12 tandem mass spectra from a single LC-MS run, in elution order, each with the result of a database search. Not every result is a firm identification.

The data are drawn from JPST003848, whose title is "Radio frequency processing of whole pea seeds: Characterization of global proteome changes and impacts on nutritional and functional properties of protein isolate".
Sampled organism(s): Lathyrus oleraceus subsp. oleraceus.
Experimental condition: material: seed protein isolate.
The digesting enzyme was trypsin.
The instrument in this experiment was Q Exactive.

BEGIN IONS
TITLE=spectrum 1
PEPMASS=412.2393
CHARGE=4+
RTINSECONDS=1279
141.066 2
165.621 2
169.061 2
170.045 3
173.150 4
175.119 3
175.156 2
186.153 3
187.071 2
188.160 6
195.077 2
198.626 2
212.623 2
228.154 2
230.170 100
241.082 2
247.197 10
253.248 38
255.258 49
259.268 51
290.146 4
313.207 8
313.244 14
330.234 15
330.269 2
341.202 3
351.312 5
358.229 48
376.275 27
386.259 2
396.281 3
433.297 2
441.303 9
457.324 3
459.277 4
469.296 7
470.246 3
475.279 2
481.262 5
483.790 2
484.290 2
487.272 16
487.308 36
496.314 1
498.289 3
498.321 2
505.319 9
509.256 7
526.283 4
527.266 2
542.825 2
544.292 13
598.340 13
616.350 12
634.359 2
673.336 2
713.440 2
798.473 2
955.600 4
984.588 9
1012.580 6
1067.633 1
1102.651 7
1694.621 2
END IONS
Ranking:
- [+229.1629]-QEGEK[+229.1629]EE[-18.0106]K[+229.1629] (75%)
- [+229.1629]-QEGE[-18.0106]K[+229.1629]EEK[+229.1629] (10%)
These differ only in where the modification sits.
Observed mass: 1644.928 Da
Fragment ions, assuming the first: {"y(1)": 376.28, "y(2)": 487.31, "y(3)": 616.35, "y(5)": 1102.65, "b(1)": 358.23, "b(2)": 487.27, "b(3)": 544.29, "b(4)": 673.34, "y(2)-18": 469.30, "y(3)-18": 598.34, "y(4)-18": 955.60, "y(5)-18^2": 542.83, "b(2)-17": 470.25, "b(3)-18": 526.28, "b(3)-17": 527.27, "b(5)-18": 1012.58, "a(1)": 330.23, "a(2)": 459.28, "cleaved tag": 230.17}

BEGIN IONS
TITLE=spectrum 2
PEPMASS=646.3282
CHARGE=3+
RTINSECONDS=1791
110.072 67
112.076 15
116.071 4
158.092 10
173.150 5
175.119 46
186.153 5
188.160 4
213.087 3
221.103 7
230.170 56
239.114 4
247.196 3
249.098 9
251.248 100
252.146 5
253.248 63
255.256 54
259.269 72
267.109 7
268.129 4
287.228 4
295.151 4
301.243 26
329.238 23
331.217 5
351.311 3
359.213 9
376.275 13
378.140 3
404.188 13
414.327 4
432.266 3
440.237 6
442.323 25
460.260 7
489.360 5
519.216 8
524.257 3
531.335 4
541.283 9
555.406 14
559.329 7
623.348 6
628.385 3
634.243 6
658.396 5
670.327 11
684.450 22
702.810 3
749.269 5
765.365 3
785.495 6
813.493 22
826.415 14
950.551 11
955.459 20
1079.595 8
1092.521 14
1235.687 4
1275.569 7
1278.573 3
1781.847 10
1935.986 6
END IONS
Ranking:
- [+229.1629]-ETVVGK[+229.1629]DDDDNDR at M+1 (90%)
Cleavages seen: 9 of 12; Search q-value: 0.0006; Observed mass: 1935.963 Da (M+1 peak)
Fragment ions: {"y(1)": 175.12, "y(3)": 404.19, "y(4)": 519.22, "y(5)": 634.24, "y(6)": 749.27, "y(9)": 1278.57, "b(1)": 359.21, "b(2)": 460.26, "b(3)": 559.33, "b(4)": 658.40, "y(1)-17": 158.09, "a(1)": 331.22, "a(2)": 432.27, "a(3)": 531.34, "cleaved tag": 230.17}

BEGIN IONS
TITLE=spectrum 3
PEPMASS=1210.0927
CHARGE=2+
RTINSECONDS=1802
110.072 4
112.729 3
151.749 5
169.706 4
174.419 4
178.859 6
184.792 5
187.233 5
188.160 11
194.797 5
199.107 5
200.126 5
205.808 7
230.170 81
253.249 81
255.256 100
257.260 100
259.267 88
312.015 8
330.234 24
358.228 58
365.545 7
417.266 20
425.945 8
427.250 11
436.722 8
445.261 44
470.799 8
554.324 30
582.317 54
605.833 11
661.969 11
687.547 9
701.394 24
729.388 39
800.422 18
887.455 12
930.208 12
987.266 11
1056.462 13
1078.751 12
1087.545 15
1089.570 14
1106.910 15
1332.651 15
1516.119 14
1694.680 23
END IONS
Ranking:
- [+229.1629]-QSHFASAEPEQK[+229.1629]EEESQ (90%)
Cleavages seen: 7 of 16; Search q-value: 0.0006; Observed mass: 2418.171 Da
Fragment ions: {"y(9)": 1332.65, "b(1)": 358.23, "b(2)": 445.26, "b(3)": 582.32, "b(4)": 729.39, "b(5)": 800.42, "b(6)": 887.46, "b(8)": 1087.55, "b(2)-18": 427.25, "a(1)": 330.23, "a(2)": 417.27, "a(3)": 554.32, "a(4)": 701.39, "imm(H)": 110.07, "cleaved tag": 230.17}

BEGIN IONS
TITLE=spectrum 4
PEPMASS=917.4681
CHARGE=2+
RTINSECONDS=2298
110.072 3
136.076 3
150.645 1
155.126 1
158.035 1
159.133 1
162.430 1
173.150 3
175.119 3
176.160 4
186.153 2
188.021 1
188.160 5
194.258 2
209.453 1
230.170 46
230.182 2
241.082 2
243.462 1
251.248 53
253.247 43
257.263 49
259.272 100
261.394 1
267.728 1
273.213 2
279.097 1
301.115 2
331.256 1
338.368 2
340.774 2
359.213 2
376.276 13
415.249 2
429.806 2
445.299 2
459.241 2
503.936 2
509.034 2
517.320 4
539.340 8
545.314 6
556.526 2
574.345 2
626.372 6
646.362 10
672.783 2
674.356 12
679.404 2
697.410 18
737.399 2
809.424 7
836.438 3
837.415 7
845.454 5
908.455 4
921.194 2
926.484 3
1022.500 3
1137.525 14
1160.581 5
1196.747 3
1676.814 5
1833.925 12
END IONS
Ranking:
- [+229.1629]-SK[+100.0160]EYANDASYK[+229.1629] (90%)
Cleavages seen: 9 of 10; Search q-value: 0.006; Protein match: Uncharacterized protein (KIW84_040763, A0A9D5AKI1); Species: Pisum sativum; Observed mass: 1832.922 Da
Fragment ions: {"y(1)": 376.28, "y(2)": 539.34, "y(3)": 626.37, "y(4)": 697.41, "y(6)": 926.48, "y(8)": 1160.58, "b(2)": 545.31, "b(3)": 674.36, "b(4)": 837.42, "b(5)": 908.46, "b(6)": 1022.50, "b(7)": 1137.53, "y(4)-18": 679.40, "a(2)": 517.32, "a(3)": 646.36, "a(4)": 809.42, "p": 1833.93, "int. AND": 301.12, "imm(Y)": 136.08, "cleaved tag": 230.17}

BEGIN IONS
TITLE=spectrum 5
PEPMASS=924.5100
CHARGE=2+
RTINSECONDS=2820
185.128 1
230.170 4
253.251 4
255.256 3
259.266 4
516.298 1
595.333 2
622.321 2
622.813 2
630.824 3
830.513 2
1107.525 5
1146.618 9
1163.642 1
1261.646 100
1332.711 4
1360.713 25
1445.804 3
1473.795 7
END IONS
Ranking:
- [+229.1629]-K[+229.1629]NEGGSDDVIIAAT (90%)
Cleavages seen: 5 of 13; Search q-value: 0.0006; Protein match: Seed biotin-containing protein SBP65 (KIW84_057599, A0A9D4X1H4); Species: Pisum sativum; Observed mass: 1847.005 Da
Fragment ions: {"b(3)": 830.51, "b(7)": 1146.62, "b(8)": 1261.65, "b(9)": 1360.71, "b(10)": 1473.80, "b(8)-18^2": 622.32, "b(8)-17^2": 622.81, "a(9)": 1332.71, "a(10)": 1445.80, "int. IA": 185.13, "cleaved tag": 230.17}

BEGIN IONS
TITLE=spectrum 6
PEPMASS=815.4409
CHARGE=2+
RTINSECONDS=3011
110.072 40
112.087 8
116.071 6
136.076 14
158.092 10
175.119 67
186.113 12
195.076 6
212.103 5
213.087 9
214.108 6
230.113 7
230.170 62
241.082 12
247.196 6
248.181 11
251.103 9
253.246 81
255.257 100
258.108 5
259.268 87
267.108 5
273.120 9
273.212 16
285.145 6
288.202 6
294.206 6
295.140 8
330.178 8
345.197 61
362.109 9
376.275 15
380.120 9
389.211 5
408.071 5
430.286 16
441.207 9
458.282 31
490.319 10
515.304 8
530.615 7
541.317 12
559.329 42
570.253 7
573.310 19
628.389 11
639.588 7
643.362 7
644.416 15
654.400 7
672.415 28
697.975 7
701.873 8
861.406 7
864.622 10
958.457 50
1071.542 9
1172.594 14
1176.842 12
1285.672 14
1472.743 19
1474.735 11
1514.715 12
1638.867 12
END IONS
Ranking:
- [+229.1629]-DLTLPGSAQEVDR (75%)
Observed mass: 1628.867 Da
Fragment ions: {"y(1)": 175.12, "y(3)": 389.21, "y(8)": 861.41, "y(9)": 958.46, "y(10)": 1071.54, "y(11)": 1172.59, "y(12)": 1285.67, "b(1)": 345.20, "b(2)": 458.28, "b(3)": 559.33, "b(4)": 672.42, "y(1)-17": 158.09, "y(2)-17": 273.12, "b(3)-18": 541.32, "b(4)-18": 654.40, "a(2)": 430.29, "a(4)": 644.42, "int. PGSAQ": 441.21, "int. PGSAQE": 570.25, "imm(R-17)": 112.09, "cleaved tag": 230.17}

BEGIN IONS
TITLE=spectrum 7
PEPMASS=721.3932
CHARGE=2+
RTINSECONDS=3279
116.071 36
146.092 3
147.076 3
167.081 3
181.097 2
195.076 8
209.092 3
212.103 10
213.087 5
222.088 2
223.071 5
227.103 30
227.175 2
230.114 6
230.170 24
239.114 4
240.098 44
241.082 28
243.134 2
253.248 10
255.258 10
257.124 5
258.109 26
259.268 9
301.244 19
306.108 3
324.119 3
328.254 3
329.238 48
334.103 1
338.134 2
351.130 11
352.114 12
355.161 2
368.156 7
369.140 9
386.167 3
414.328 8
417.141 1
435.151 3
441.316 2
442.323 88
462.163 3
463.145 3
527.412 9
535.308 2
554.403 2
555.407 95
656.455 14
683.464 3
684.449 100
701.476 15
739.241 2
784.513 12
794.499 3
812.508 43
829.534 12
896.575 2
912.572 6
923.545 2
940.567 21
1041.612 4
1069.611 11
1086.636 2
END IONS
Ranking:
- [+229.1629]-VLLEQQEQEP (99%)
Cleavages seen: 8 of 9; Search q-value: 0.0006; Observed mass: 1440.772 Da
Fragment ions: {"y(1)": 116.07, "b(1)": 329.24, "b(2)": 442.32, "b(3)": 555.41, "b(4)": 684.45, "b(5)": 812.51, "b(6)": 940.57, "b(7)": 1069.61, "y(2)-18": 227.10, "y(3)-18": 355.16, "b(5)-18": 794.50, "b(6)-17": 923.55, "a(1)": 301.24, "a(2)": 414.33, "a(3)": 527.41, "a(4)": 656.46, "a(5)": 784.51, "a(6)": 912.57, "a(7)": 1041.61, "int. LL": 227.18, "int. EQ-28": 230.11, "int. EQ-18": 240.10, "int. LE": 243.13, "int. QQ": 257.12, "int. EQ": 258.11, "int. EQQ-18": 368.16, "int. EQQ": 386.17, "cleaved tag": 230.17}

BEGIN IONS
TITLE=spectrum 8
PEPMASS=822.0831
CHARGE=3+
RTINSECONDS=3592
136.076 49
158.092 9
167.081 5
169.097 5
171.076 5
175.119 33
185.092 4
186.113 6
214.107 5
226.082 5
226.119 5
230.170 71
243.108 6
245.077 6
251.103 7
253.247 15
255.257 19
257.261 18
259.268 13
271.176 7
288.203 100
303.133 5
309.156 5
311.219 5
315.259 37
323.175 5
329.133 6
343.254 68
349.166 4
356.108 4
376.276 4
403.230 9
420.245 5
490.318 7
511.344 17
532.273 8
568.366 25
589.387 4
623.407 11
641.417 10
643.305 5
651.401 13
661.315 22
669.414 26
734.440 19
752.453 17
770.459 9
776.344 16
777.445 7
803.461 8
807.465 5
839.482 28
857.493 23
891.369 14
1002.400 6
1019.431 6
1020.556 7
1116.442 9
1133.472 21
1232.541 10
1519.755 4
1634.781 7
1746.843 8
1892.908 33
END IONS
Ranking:
- [+229.1629]-IPAGTTSYLVNQDDEEDLRV (90%)
Cleavages seen: 8 of 19; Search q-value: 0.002; Observed mass: 2463.227 Da
Fragment ions: {"y(10)": 1232.54, "b(1)": 343.25, "b(3)": 511.34, "b(4)": 568.37, "b(5)": 669.41, "b(6)": 770.46, "b(7)": 857.49, "b(8)": 1020.56, "b(5)-18": 651.40, "b(6)-18": 752.45, "b(7)-18": 839.48, "a(1)": 315.26, "a(5)": 641.42, "int. PAG": 226.12, "imm(Y)": 136.08, "cleaved tag": 230.17}

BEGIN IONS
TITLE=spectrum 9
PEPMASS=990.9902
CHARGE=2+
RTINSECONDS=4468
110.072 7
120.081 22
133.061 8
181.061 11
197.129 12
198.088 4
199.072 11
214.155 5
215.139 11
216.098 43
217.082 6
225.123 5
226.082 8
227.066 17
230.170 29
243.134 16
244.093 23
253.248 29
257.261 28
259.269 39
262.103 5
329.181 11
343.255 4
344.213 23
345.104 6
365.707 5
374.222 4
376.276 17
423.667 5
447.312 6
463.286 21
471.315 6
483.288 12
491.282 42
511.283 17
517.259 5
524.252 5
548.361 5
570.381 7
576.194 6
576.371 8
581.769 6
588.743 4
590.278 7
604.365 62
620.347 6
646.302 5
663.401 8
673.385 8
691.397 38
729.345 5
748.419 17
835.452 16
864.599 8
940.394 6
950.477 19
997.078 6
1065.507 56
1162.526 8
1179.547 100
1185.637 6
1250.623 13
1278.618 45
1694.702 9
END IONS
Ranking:
- [+229.1629]-NFLSGSDDNVISQIEN (99%)
Cleavages seen: 13 of 15; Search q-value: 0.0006; Observed mass: 1979.966 Da
Fragment ions: {"y(1)": 133.06, "y(2)": 262.10, "y(5)": 590.28, "b(1)": 344.21, "b(2)": 491.28, "b(3)": 604.37, "b(4)": 691.40, "b(5)": 748.42, "b(6)": 835.45, "b(7)": 950.48, "b(8)": 1065.51, "b(9)": 1179.55, "b(10)": 1278.62, "y(2)-18": 244.09, "b(4)-18": 673.39, "b(9)-17": 1162.53, "a(2)": 463.29, "a(3)": 576.37, "a(4)": 663.40, "a(10)": 1250.62, "int. SQ-18": 198.09, "int. IE-28": 215.14, "int. SQ": 216.10, "int. IE-18": 225.12, "int. IE": 243.13, "int. ISQ": 329.18, "int. DDN": 345.10, "imm(F)": 120.08, "cleaved tag": 230.17}

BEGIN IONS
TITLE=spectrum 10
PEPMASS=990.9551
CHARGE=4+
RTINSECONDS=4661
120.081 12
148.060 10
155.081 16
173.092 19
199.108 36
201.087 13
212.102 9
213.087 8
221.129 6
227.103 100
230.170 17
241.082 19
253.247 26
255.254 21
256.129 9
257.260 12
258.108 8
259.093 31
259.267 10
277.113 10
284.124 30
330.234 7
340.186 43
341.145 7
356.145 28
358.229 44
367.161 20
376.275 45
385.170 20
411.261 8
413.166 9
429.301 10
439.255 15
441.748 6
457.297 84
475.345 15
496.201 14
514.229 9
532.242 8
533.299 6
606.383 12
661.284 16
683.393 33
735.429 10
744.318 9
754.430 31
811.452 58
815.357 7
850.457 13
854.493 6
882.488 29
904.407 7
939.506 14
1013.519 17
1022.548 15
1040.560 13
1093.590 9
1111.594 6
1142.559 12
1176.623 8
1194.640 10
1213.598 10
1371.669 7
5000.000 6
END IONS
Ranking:
- [+229.1629]-QVPEAGAGTATAQEENDDDDVPELVPGETFETAAEE (90%)
Cleavages seen: 10 of 35; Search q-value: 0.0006; Protein match: Nascent polypeptide-associated complex subunit beta (KIW84_074232, A0A9D4ZXR2); Species: Pisum sativum; Observed mass: 3959.791 Da
Fragment ions: {"y(1)": 148.06, "b(1)": 358.23, "b(2)": 457.30, "b(4)": 683.39, "b(5)": 754.43, "b(6)": 811.45, "b(7)": 882.49, "b(8)": 939.51, "b(9)": 1040.56, "b(10)": 1111.59, "y(2)-18": 259.09, "b(9)-18": 1022.55, "b(10)-18": 1093.59, "b(11)-18": 1194.64, "a(1)": 330.23, "a(2)": 429.30, "a(7)": 854.49, "int. EAG": 258.11, "int. PGE": 284.12, "int. PEL": 340.19, "int. PGET": 385.17, "int. VPEL": 439.26, "int. PGETF": 532.24, "int. PGETFE": 661.28, "imm(F)": 120.08, "cleaved tag": 230.17}

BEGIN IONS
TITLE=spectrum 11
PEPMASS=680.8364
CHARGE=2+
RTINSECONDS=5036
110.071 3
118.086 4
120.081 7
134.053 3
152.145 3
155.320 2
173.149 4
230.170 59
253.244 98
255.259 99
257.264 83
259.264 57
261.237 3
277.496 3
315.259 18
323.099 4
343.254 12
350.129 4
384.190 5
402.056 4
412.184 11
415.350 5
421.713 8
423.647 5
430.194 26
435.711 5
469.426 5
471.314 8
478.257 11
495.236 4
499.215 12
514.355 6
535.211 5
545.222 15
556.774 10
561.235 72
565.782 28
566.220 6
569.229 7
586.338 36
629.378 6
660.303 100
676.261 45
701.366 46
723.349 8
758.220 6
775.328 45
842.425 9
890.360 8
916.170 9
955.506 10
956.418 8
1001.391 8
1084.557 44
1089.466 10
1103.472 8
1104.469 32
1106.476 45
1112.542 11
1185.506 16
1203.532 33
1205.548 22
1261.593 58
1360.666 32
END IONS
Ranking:
- [+229.1629]-IQDDFIEMV, carrying a sodium ion in place of a proton (+21.982 Da) at an undetermined site (90%)
Protein match: Cupin type-1 domain-containing protein (KIW84_032049, A0A9D4XTC5); Species: Pisum sativum; Observed mass: 1359.658 Da
Fragment ions: {"y(1)": 118.09, "y(5)": 660.30, "y(6)": 775.33, "y(7)": 890.36, "b(1)": 343.25, "b(2)": 471.31, "b(3)": 586.34, "b(4)": 701.37, "b(7)": 1112.54, "y(8)-17": 1001.39, "a(1)": 315.26, "p": 1360.67, "int. FIE[+21.9819]": 412.18, "imm(F)": 120.08, "cleaved tag": 230.17}

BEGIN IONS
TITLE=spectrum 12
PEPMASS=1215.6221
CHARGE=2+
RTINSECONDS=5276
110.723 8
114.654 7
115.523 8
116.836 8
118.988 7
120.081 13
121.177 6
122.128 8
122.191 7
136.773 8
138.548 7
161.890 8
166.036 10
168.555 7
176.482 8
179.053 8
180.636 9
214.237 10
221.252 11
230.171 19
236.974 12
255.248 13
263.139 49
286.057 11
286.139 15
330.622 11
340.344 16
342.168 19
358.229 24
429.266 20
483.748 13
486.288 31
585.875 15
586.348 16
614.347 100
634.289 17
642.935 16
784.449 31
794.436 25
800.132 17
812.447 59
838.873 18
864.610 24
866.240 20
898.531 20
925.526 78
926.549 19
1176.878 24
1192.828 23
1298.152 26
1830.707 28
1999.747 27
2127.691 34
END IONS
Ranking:
- [+229.1629]-QAGQPTIPSTIEEELETNPF (85%)
Cleavages seen: 7 of 19; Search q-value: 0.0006; Protein match: hydroxyacylglutathione hydrolase (KIW84_021973, A0A9D5B4P6); Species: Pisum sativum; Observed mass: 2429.230 Da
Fragment ions: {"y(2)": 263.14, "b(1)": 358.23, "b(2)": 429.27, "b(3)": 486.29, "b(4)": 614.35, "b(6)": 812.45, "b(7)": 925.53, "b(6)-18": 794.44, "a(4)": 586.35, "a(6)": 784.45, "int. PST": 286.14, "imm(F)": 120.08, "cleaved tag": 230.17}